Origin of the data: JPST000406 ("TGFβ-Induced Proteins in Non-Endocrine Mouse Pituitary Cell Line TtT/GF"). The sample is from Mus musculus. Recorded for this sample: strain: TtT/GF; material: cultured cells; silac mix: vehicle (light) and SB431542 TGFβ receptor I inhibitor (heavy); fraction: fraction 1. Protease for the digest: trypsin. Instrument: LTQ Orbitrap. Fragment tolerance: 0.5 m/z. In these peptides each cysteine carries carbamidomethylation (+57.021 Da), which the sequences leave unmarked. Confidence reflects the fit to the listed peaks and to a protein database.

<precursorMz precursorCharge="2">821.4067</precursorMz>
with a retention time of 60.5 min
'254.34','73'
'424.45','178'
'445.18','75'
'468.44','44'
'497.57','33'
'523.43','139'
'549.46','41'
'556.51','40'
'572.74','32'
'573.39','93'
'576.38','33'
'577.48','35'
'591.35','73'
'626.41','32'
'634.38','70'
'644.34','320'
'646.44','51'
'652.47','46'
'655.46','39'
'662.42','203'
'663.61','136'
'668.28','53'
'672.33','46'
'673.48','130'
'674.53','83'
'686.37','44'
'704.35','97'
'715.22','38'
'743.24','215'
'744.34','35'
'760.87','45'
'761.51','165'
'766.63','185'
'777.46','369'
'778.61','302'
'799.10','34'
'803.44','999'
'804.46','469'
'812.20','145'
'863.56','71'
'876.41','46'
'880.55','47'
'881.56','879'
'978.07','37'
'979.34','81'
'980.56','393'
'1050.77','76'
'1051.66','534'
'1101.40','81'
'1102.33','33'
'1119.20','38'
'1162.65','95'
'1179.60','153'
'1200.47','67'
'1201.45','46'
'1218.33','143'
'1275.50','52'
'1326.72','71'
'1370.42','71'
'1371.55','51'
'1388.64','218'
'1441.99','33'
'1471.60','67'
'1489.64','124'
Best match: EADFQAVDNEVGLTK(+6), 0.99
Modifications: a heavy SILAC label on K15 | Elemental formula: C64[13C]6H110N18O27 | Error: -0.0 ppm | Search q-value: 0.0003 | From protein: STE20-like serine/threonine-protein kinase (Slk, O54988) | Species: Mus musculus | Observed mass: 1640.799 Da
Interpreted peaks:
ion	m/z
y(8)	881.56
y(10)	1051.66
y(9)	980.56
b(6)-H2O	644.34
b(13)	1388.64
b(7)-H2O	743.24
b(6)	662.42
y(7)	766.63
y(4)	424.45
b(7)	761.51
y(11)	1179.60
prec-H2O^2+	812.20
y(5)	523.43
b(14)	1489.64
y(11)-NH3	1162.65
b(5)-H2O	573.39
b(10)-H2O	1101.40
b(4)-H2O	445.18
y(2)	254.34
b(5)	591.35
y(12)	1326.72
y(8)-H2O	863.56
b(11)-H2O	1200.47
b(14)-H2O	1471.60
b(12)	1275.50
b(8)	876.41
y(6)	652.47
y(13)	1441.99
b(10)-H2O M+1	1102.33